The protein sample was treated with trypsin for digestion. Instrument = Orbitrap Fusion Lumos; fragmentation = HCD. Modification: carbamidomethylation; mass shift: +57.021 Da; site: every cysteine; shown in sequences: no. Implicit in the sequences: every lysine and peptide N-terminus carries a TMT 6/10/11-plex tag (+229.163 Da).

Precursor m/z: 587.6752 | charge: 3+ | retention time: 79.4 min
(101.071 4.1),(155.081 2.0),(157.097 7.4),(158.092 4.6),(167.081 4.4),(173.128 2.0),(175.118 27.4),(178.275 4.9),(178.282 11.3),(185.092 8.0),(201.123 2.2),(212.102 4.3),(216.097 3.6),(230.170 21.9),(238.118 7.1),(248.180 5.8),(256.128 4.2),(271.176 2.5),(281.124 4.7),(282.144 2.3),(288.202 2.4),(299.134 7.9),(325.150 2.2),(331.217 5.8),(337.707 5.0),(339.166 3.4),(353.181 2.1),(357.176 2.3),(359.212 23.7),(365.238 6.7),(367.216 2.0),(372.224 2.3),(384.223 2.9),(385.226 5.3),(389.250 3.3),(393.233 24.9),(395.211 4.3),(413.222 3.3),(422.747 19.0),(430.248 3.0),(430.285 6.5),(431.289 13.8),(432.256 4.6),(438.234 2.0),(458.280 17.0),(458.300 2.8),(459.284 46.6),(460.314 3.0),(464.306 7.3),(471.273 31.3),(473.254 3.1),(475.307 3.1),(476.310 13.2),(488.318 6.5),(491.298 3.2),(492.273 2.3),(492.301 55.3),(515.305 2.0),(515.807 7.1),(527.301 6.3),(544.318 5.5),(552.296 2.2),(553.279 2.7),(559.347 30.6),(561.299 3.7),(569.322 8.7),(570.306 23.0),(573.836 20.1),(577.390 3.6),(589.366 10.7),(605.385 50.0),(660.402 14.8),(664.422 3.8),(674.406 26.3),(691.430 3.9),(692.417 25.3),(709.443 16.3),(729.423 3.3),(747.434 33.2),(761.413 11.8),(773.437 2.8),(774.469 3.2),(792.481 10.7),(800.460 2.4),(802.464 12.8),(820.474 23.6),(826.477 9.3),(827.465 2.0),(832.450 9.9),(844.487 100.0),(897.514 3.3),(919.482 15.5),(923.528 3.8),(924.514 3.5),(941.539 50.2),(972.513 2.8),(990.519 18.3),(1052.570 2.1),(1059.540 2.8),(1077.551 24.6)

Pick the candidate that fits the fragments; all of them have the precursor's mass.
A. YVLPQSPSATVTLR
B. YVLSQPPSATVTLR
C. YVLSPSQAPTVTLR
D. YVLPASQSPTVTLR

Option B, YVLSQPPSATVTLR. Matched b and y ions per candidate: 12 for A, 16 for B, 9 for C and 9 for D.

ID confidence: 99%
Peaks accounted for: 101.071 -> immonium Q; 157.097 -> int PS-CO; 158.092 -> y1-NH3; 167.081 -> int PS-H2O; 173.128 -> int LS-CO; 175.118 -> y1; 185.092 -> int PS; 201.123 -> int LS; 216.097 -> int SQ; 230.170 -> tag ion; 238.118 -> int PSA-H2O; 256.128 -> int PSA; 271.176 -> y2-NH3; 282.144 -> int PPS; 288.202 -> y2; 353.181 -> int PPSA; 357.176 -> int PSAT; 365.238 -> a1; 372.224 -> y3-NH3; 389.250 -> y3; 393.233 -> b1; 422.747 -> y8^2; 464.306 -> a2; 471.273 -> y9^2; 488.318 -> y4; 492.301 -> b2; 570.306 -> y11-NH3^2; 577.390 -> a3; 589.366 -> y5; 605.385 -> b3; 660.402 -> y6; 664.422 -> a4; 674.406 -> b4-H2O; 692.417 -> b4; 729.423 -> y7-H2O; 747.434 -> y7; 792.481 -> a5; 802.464 -> b5-H2O; 820.474 -> b5; 826.477 -> y8-H2O; 827.465 -> y8-NH3; 844.487 -> y8; 923.528 -> y9-H2O; 924.514 -> y9-NH3; 941.539 -> y9; 1052.570 -> y10-NH3